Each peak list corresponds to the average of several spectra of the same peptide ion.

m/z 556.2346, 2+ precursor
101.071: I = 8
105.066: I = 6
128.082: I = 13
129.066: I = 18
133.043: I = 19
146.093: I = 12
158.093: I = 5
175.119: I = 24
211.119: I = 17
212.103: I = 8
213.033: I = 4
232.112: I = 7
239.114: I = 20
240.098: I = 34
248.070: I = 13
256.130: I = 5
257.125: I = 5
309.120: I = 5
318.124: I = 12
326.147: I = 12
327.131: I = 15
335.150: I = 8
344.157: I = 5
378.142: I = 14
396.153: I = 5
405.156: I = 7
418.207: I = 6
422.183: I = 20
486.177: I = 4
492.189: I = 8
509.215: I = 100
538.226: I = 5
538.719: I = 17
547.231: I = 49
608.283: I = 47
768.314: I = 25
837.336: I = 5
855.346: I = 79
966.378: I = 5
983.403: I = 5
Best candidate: QQSC(+57.02)VSSC(+57.02)R
Estimated confidence: 99%
Modified residues: carbamidomethylation on C4 and carbamidomethylation on C8; Calculated mass: 1110.4546 Da; Intensity explained: 78%; Bond coverage: 8 of 8; Source protein: Keratin-associated protein 11-1 (KRTAP11-1, Q8IUC1); Protein's organism: Homo sapiens
Identified fragments:
a(1): 101.071
Imm-C(cam): 133.043
y(1)-NH3: 158.093
y(1): 175.119
b(2)-H2O: 239.114
b(2)-NH3: 240.098
SC(+57.02) internal: 248.070
b(2): 257.125
y(2)-NH3: 318.124
b(3)-H2O: 326.147
b(3)-NH3: 327.131
y(2): 335.150
b(3): 344.157
y(3)-NH3: 405.156
y(3): 422.183
b(4)-H2O: 486.177
y(4): 509.215
p-H2O++: 547.231
y(5): 608.283
y(6): 768.314
y(7)-H2O: 837.336
y(7): 855.346
y(8)-NH3: 966.378
y(8): 983.403

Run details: Organism: Homo sapiens. Fragmented using HCD.